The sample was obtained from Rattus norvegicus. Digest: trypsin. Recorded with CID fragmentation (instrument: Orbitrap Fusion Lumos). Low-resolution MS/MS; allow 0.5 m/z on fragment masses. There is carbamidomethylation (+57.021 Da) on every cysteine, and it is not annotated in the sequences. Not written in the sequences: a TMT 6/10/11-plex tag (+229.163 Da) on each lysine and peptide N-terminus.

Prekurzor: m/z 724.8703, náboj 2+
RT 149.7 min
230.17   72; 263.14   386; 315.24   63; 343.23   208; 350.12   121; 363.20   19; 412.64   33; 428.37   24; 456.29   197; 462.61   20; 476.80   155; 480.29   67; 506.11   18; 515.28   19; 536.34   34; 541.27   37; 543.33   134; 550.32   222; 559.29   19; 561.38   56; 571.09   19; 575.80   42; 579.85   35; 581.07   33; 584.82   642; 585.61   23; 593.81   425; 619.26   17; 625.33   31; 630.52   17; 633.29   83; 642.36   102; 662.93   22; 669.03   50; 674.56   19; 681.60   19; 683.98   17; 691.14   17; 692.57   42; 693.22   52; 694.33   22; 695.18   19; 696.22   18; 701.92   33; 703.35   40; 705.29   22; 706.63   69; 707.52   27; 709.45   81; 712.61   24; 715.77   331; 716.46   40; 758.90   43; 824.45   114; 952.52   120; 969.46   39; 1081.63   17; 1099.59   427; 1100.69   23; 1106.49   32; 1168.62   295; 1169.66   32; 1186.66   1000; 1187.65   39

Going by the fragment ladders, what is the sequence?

The 2+ precursor at m/z 724.8703 corresponds to a neutral mass of 1447.726 Da.

From the C-terminus, the y series, with water plus one proton (19.018) as its origin:
y2 263.14: +244.12 = a gap that could be D + E, or F + P, or L/I + M, or M(+15.99) + P
y3 350.12: +86.98 = S
y5 625.33: +275.21 = a gap that could be C(+57.02) + D, or F + Q, or M(+15.99) + Q
y 969.46: +344.13 = an unread stretch
y 1106.49: +137.03 = H
The gap from the last y ion to the whole peptide (MH+) is 342.24, which corresponds to L/I with the terminal +229.16

From a start of one proton (1.007), the b ions read from the N-terminal end:
b1 343.23: +342.22 = L/I with the terminal +229.16
b2 480.29: +137.06 = H
b4 709.45: +229.16 = a gap that could be D + N, or Q + T
b5 824.45: +115.00 = D
b6 952.52: +128.07 = Q
b7 1099.59: +147.07 = F
b8 1186.66: +87.07 = S
The last b ion falls 244.06 short of MH+ minus water, which corresponds to a gap that could be D + E, or F + P, or L/I + M, or M(+15.99) + P

These steps get as far as LH[229.16 Da]DQFS[244.12 Da], leaving the gaps open. Mass does not tell L from I, so L stands for either.

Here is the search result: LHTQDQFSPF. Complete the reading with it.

- TQ: calculated 229.106, observed 229.16
- PF: calculated 244.121, observed 244.12
Whole peptide: calculated 1447.730 Da, measured 1447.726.

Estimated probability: 0.99
Peak labels: 263.14 (y2), 315.24 (a1), 343.23 (b1), 350.12 (y3), 476.80 (b6++), 480.29 (b2), 550.32 (b7++), 584.82 (b8-H2O++), 593.81 (b8++), 625.33 (y5), 633.29 (b9-H2O++), 642.36 (b9++), 709.45 (b4), 715.77 (precursor-H2O++), 824.45 (b5), 952.52 (b6), 969.46 (y8), 1099.59 (b7), 1100.69 (b7 13C), 1106.49 (y9), 1168.62 (b8-H2O), 1186.66 (b8), 1187.65 (b8 13C)